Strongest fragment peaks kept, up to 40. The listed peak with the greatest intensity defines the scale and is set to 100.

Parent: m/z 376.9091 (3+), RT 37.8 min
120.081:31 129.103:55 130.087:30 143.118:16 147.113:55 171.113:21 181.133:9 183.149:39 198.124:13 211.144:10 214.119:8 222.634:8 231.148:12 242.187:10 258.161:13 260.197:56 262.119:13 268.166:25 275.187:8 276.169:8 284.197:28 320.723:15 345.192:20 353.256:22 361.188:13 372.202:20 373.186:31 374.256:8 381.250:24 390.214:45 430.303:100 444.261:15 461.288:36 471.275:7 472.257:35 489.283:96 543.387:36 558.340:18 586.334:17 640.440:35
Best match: KFNVPIGLLK (prob. 0.99)
Error: -1.1 ppm
Backbone bonds with an ion: 7 of 9
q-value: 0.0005
Protein match: Histone demethylase JHD2 (JHD2, P47156)
Residues: 167-176
Protein's organism: Saccharomyces cerevisiae
Measured neutral mass: 1127.705 Da
Residues whose order the peaks leave open: K1-F2, G7-L8
Fragment annotation:
imm. F 120.08
y1-H2O 129.10
y1-NH3 130.09
internal IG-CO 143.12
y1 147.11
internal IG 171.11
internal PI-CO 183.15
internal PI 211.14
internal NV 214.12
y2-H2O 242.19
b2-H2O 258.16
y2 260.20
internal FN 262.12
internal PIG 268.17
b2 276.17
internal IGL 284.20
y6++ 320.72
internal FNV 361.19
b3-H2O 372.20
b3-NH3 373.19
internal PIGL 381.25
b3 390.21
y4 430.30
a4 461.29
b4-H2O 471.28
b4-NH3 472.26
b4 489.28
y5 543.39
a5 558.34
b5 586.33
y6 640.44

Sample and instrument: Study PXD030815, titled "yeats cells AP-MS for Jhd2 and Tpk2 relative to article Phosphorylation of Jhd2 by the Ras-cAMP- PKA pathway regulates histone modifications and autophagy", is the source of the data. Origin (species): Saccharomyces cerevisiae. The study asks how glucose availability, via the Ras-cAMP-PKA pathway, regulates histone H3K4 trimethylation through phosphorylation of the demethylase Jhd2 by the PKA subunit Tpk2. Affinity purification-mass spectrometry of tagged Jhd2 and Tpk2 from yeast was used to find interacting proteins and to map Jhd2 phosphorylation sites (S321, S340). The sample: material: affinity-purified protein complexes from cell lysate; medium: YPD rich medium; time: grown to OD600 1.0; extract: anti-FLAG or IgG bead affinity purification, on-bead trypsin digest. The proteins underwent trypsin digestion. MS instrument: Q Exactive HF | fragmentation: HCD.